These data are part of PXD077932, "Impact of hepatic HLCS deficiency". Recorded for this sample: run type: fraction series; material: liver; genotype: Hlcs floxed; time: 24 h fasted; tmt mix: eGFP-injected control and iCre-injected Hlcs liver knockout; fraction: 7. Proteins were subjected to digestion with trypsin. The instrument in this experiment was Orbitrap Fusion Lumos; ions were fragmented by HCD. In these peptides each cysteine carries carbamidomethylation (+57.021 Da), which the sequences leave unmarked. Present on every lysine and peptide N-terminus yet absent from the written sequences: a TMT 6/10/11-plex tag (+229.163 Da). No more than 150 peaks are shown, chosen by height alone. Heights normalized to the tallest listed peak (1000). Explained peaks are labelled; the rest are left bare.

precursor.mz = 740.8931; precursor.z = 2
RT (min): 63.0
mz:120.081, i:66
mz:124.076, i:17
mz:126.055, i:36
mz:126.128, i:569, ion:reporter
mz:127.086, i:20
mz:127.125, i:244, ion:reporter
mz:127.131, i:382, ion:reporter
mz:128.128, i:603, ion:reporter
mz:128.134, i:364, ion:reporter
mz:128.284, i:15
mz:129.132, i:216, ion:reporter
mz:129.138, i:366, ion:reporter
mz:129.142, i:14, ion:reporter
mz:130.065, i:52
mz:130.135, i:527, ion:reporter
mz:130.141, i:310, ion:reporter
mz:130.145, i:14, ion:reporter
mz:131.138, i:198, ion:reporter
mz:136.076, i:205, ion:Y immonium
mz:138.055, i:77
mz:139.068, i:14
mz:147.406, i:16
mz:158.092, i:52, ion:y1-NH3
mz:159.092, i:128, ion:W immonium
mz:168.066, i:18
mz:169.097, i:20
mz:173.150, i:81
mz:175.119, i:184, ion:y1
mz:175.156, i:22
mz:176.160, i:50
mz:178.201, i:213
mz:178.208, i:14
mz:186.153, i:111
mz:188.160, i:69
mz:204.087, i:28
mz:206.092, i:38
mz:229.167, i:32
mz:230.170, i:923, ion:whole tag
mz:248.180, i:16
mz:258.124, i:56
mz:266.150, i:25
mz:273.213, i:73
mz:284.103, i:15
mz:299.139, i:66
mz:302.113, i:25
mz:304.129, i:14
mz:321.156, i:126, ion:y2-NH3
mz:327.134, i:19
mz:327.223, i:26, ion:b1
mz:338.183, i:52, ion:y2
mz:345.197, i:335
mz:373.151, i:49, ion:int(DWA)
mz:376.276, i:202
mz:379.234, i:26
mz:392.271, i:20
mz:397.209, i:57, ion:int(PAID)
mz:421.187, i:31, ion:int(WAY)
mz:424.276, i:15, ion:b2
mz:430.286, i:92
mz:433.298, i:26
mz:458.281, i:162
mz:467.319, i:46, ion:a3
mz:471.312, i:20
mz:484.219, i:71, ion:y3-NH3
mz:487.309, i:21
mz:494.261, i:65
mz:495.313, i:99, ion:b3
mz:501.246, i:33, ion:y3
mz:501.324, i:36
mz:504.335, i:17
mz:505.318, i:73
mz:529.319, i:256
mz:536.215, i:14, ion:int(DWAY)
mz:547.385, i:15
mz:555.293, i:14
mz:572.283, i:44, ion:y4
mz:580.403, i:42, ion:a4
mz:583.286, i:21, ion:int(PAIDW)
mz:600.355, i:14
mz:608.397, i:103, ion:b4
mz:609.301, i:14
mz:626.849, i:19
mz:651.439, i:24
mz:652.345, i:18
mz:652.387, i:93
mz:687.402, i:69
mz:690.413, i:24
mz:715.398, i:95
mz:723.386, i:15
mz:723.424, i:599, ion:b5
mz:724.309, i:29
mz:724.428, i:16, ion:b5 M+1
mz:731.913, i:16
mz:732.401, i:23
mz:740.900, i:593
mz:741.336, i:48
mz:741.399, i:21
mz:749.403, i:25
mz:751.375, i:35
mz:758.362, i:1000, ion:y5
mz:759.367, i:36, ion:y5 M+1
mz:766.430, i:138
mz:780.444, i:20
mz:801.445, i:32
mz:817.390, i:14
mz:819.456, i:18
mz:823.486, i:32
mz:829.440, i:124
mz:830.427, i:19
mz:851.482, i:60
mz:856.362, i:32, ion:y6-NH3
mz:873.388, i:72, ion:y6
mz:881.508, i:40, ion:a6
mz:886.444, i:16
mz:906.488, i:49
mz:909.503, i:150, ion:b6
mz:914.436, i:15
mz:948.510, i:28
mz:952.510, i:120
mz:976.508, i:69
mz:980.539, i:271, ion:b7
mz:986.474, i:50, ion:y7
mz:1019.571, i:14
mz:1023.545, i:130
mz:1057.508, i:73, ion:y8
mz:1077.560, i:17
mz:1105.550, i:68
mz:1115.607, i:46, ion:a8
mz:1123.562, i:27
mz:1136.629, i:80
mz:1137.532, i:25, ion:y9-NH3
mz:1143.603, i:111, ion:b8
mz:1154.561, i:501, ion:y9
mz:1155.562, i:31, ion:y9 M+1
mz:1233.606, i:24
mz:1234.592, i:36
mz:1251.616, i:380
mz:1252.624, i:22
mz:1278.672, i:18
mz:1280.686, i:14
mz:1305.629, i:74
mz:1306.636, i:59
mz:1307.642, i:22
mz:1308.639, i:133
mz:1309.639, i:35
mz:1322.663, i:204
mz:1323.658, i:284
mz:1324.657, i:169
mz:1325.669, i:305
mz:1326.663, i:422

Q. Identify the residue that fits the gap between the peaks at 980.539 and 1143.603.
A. For a gap of 163.064, the match is tyrosine (Y), with residue mass 163.063.

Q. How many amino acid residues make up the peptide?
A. 10 residues.

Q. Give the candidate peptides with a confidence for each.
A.
* PPAIDWAYYR 99%

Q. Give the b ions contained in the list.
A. b1, b2, b3, b4, b5, b6, b7 and b8.

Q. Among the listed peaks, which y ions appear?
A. y1, y2, y3, y4, y5, y6, y7, y8 and y9.